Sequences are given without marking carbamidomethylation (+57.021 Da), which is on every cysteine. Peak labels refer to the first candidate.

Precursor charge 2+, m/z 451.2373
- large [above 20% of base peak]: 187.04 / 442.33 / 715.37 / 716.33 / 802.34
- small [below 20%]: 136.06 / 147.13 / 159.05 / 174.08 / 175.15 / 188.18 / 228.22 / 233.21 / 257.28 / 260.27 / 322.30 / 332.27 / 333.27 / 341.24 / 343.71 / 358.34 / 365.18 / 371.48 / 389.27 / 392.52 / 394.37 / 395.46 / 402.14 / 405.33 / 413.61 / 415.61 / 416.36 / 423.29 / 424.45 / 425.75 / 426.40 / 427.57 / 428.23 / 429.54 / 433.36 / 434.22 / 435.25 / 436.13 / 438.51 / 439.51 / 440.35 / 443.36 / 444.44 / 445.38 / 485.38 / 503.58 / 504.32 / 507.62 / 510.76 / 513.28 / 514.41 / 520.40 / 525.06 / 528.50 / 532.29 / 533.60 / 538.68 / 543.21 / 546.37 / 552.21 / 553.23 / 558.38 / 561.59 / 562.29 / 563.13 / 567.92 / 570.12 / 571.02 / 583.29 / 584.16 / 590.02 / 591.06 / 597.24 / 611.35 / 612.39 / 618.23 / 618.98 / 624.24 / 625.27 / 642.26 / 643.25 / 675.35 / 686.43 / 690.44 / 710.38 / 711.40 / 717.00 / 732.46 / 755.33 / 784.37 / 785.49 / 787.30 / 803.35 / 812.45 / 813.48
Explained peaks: 260.27 -> y2 +IK, 389.27 -> y3 +E, 552.21 -> y4 +Y, 715.37 -> y5 +Y, 358.34 -> y5^2, 802.34 -> y6 +S, 187.04 -> b2 +VS, 513.28 -> b4 +YY, 642.26 -> b5 +E, 755.33 -> b6 +I, 784.37 -> y6-H2O, 332.27 -> b3-H2O, 624.24 -> b5-H2O, 159.05 -> a2, 442.33 -> p-H2O^2, 553.23 -> y4 13C, 625.27 -> b5-H2O 13C, 643.25 -> b5 13C, 716.33 -> y5 13C, 785.49 -> y6-H2O 13C, 803.35 -> y6 13C
Interpretation: VSYYEIK (prob. 99%)
PTMs: none | Molecular formula: C43H64N8O13 | Calculated mass: 900.4593 Da | Backbone bonds with an ion: 6 of 6 | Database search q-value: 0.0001 | Source protein: NAD(+) kinase (CGI_10011101, K1QXJ1) | Protein positions: 272-278 | Neutral mass: 900.460 Da

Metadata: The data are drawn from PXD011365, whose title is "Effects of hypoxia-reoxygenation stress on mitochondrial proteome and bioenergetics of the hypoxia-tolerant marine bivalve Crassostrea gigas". The biological material was derived from Magallana gigas. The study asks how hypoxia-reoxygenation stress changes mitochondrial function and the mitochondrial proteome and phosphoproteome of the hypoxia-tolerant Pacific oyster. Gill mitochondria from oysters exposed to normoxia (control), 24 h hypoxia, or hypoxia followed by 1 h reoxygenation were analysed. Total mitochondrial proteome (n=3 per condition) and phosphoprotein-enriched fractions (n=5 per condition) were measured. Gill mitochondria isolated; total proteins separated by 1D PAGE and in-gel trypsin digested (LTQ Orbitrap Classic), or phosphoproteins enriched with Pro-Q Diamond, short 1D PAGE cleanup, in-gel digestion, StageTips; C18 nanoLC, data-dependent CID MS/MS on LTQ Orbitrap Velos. Sample details: material: gill mitochondria; extract: phosphoprotein-enriched mitochondrial proteins. The peptides come from proteins digested with trypsin. Expect fragment mass errors of up to 0.5 m/z.